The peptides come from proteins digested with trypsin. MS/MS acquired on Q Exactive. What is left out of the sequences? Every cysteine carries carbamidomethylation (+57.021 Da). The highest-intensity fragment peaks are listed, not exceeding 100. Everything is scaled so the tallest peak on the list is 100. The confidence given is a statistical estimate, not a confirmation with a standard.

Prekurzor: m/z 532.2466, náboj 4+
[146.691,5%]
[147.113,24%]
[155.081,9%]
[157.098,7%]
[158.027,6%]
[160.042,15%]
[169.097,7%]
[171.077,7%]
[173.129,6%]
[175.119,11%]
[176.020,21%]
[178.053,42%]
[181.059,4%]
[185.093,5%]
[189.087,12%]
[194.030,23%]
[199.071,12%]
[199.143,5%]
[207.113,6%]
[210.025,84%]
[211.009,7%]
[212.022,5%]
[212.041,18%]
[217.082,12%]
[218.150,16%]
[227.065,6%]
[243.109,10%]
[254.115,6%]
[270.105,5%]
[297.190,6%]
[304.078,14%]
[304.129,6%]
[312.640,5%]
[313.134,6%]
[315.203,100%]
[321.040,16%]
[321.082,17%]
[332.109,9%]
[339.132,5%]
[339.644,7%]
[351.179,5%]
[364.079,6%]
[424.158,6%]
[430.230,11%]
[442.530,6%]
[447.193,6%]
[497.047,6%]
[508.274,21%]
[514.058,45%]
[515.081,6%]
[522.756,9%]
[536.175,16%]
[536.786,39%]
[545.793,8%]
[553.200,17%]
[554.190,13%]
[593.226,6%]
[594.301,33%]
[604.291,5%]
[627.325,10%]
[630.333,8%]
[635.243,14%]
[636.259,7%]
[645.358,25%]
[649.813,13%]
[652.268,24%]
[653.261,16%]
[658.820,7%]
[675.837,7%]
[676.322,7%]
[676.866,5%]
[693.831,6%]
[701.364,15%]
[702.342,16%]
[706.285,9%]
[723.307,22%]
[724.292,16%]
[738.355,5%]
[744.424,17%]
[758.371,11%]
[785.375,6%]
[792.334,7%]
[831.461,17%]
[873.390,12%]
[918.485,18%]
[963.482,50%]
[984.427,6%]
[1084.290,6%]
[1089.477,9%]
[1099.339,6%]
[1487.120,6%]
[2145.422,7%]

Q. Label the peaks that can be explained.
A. y1 = 147.113, y2 = 218.150, y3 = 315.203, y4 = 430.230, y6 = 645.358, y7 = 744.424, y8 = 831.461, y9 = 918.485, y10++ = 508.274, y11++ = 536.786, y12++ = 594.301, y13++ = 658.820, y14++ = 702.342, b4 = 424.158, b5 = 553.200, b6 = 652.268, b7 = 723.307, y3-H2O = 297.190, y13-H2O++ = 649.813, b5-NH3 = 536.175, b6-NH3 = 635.243, b7-NH3 = 706.285, b8-H2O = 792.334, int. SED = 332.109

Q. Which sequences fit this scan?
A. NGDHEVASEDGPSSVSKDPAK (99%)

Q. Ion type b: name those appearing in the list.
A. b4, b5, b6 and b7.

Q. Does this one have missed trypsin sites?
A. The peptide has 1, after K17.